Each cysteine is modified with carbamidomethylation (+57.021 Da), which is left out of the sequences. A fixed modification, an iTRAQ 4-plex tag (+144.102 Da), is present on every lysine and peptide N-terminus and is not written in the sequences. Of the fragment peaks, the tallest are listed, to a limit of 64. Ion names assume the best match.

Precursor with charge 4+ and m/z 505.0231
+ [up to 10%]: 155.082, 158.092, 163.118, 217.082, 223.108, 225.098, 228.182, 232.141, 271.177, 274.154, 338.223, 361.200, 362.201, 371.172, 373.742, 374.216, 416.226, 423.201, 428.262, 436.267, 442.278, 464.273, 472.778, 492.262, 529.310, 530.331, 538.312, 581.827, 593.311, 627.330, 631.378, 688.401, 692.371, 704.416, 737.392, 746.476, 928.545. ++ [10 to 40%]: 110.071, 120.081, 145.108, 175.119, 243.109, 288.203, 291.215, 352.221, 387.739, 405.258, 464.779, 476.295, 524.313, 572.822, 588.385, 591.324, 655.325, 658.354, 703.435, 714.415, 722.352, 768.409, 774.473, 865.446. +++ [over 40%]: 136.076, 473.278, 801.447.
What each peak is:
  291.215 y1+ +K
  405.258 y2+ +N
  476.295 y3+ +A
  591.324 y4+ +D
  692.371 y5+ +T
  703.435 b4+
  352.221 b4++
  774.473 b5+ +A
  387.739 b5++
  436.267 b6++ +P
  928.545 b7+ +G
  464.779 b7++
  538.312 b8++ +F
  581.827 b9++ +S
  529.310 b8-H2O++
  572.822 b9-H2O++
  746.476 a5+
  120.081 imm(F)
  136.076 imm(Y)
  145.108 intact tag
Interpretation: KTGQAPGFSYTDANK (confidence 99%)
Mods: only the fixed ones
Calculated mass: 2016.0642 Da
Precursor mass error: -0.4 ppm
Matched intensity: 38%
Neutral mass: 2016.063 Da

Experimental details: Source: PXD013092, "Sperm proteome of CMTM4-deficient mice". This one is from Mus musculus. Experimental condition: material: sperm; itraq mix: Cmtm4 knockout and wild type. The peptides result from digestion with trypsin. The data come from Q Exactive.